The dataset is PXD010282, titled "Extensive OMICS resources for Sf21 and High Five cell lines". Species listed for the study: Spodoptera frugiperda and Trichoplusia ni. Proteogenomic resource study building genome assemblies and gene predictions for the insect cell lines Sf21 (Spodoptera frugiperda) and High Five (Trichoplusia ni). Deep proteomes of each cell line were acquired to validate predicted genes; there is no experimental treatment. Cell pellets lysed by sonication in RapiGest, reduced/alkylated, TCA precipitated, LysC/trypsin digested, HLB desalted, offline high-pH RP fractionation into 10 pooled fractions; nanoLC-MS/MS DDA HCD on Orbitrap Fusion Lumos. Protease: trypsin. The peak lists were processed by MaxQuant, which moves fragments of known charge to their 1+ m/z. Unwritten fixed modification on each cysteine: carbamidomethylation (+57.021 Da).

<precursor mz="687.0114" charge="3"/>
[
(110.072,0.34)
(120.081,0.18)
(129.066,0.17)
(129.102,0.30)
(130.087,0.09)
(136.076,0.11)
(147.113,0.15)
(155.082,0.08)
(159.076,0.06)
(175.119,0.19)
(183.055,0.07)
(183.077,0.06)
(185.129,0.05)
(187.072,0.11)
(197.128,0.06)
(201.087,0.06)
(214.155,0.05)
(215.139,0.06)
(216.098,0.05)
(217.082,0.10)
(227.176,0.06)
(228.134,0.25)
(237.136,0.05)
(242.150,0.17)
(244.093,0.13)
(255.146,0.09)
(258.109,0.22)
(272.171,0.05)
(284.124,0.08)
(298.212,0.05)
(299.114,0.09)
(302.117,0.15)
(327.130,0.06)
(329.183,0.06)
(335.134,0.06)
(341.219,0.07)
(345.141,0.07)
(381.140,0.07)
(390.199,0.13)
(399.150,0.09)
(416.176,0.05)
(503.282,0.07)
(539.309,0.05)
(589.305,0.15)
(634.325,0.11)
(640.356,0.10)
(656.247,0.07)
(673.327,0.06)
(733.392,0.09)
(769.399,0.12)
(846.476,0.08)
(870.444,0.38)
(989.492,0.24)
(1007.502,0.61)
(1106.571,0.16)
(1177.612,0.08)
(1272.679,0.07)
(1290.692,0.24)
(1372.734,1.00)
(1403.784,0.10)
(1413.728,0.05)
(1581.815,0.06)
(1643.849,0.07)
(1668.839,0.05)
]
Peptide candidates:
  [-17.0265]-QATDQEILAVHTETHLNR, 99%
Molecular formula: C87H139N27O31; Bonds covered: 13 of 17; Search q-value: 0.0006; From protein: Histone deacetylase 6 isoform X1 (LOC118273545, A0A9R0EZ38); Species: Spodoptera frugiperda; Residues the ladder does not order: Q1-A2, Q5-E6, H15-N17
Assigned peaks:
| m/z | ion |
|---|---|
| 110.072 | H immonium |
| 155.082 | a2+ |
| 175.119 | y1+ |
| 183.077 | b2+ |
| 284.124 | b3+ |
| 298.212 | internal-ILA |
| 327.130 | internal-TDQ-H2O |
| 345.141 | internal-TDQ |
| 381.140 | b4-H2O+ |
| 399.150 | b4+ |
| 416.176 | internal-ATDQ |
| 539.309 | y4+ |
| 589.305 | y10++ |
| 640.356 | y5+ |
| 656.247 | b6+ |
| 769.399 | y6+ |
| 870.444 | y7+ |
| 989.492 | y8-H2O+ |
| 1007.502 | y8+ |
| 1106.571 | y9+ |
| 1177.612 | y10+ |
| 1272.679 | y11-H2O+ |
| 1290.692 | y11+ |
| 1403.784 | y12+ |
| 1643.849 | y14-NH3+ |